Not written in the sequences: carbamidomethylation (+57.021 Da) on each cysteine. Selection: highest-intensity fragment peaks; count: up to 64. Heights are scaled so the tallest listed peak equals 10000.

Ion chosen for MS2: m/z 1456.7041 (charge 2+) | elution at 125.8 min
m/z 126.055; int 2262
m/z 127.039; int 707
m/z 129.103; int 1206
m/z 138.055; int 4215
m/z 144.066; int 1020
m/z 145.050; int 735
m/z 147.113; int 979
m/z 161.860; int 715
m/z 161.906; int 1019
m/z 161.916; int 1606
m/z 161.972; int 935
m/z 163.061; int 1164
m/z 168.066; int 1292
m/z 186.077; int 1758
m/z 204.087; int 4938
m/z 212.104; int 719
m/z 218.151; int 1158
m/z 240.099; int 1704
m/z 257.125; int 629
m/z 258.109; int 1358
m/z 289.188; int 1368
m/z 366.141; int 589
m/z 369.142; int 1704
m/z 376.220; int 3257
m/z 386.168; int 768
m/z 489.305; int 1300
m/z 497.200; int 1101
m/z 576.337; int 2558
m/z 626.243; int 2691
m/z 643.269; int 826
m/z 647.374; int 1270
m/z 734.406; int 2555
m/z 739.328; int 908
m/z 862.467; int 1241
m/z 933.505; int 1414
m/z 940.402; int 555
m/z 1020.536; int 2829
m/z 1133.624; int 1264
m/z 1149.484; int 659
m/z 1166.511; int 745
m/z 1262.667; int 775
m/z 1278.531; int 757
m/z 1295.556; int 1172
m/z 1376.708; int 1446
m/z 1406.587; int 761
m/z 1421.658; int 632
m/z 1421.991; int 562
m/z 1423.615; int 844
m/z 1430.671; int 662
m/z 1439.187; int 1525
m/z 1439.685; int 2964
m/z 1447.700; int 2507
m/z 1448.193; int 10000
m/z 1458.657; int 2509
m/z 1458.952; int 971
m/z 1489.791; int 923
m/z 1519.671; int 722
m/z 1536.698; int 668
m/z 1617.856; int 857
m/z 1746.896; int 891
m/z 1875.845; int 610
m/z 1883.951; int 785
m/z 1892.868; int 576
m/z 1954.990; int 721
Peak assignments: no assignments
Best hit: unidentified
Measured neutral mass: 2911.394 Da

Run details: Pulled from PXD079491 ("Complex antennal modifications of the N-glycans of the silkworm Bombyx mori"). The analysed material came from Bombyx mori. Sample details: extract: HILIC glycopeptide enrichment, trypsin in-solution digest. The proteins had been digested by trypsin. Which instrument and fragmentation? Q Exactive HF and HCD.